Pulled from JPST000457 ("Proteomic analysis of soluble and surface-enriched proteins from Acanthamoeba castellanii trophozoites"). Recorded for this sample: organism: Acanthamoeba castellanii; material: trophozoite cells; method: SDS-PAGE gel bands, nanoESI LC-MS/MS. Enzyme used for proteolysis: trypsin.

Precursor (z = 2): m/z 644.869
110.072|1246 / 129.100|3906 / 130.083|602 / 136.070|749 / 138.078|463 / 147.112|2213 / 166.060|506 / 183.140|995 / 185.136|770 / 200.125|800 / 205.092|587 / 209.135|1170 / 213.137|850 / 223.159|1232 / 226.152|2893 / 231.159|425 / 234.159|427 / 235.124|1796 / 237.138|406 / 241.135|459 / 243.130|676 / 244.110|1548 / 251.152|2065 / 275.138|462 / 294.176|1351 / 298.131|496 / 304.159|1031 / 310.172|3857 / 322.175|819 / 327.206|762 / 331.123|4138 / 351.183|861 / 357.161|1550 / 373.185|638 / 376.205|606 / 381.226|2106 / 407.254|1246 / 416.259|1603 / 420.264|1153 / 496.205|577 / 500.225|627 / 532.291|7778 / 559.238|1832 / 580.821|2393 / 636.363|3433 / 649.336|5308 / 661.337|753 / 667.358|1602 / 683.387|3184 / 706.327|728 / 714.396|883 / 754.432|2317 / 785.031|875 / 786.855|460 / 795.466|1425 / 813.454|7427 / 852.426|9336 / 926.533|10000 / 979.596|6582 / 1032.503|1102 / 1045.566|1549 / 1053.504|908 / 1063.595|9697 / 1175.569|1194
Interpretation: KPHLTAFLAYK - secure, 99%
PTMs: none; Elemental formula: C63H97N15O14; Calculated mass: 1287.7339 Da; Explained intensity: 56%; Backbone bonds with an ion: 8 of 10
Peak assignments: y1 (147.112), y2 (310.172), y3 (381.226), y7 (813.454), y8 (926.533), y9 (1063.595), y9^2+ (532.291), y10^2+ (580.821), b2 (226.152), b7 (795.466), b9 (979.596), y1-18 (129.100), y1-17 (130.083), y9-18 (1045.566), b2-17 (209.135), prec-17^2+ (636.363), HL-28 internal (223.159), HL internal (251.152), PHLTAF internal (667.358), imm H (110.072)